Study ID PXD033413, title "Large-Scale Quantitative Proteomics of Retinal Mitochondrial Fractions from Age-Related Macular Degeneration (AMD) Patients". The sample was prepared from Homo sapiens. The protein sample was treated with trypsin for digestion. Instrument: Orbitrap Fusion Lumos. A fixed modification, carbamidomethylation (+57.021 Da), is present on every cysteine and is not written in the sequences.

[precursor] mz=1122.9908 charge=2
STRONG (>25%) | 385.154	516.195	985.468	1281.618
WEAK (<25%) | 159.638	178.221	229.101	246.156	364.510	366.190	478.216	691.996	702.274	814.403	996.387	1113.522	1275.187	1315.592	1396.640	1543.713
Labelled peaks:
m/z 246.156: y2+
m/z 814.403: y7+
m/z 985.468: y9+
m/z 1113.522: y10+
m/z 1281.618: y12+
m/z 1396.640: y13+
m/z 1543.713: y14+
m/z 385.154: b3+
m/z 516.195: b4+
m/z 702.274: b5+
Suggested sequence: CIQ(-nh3)MWFDPAQGNPNEEVAR, probability 75%
Neutral mass: 2243.967 Da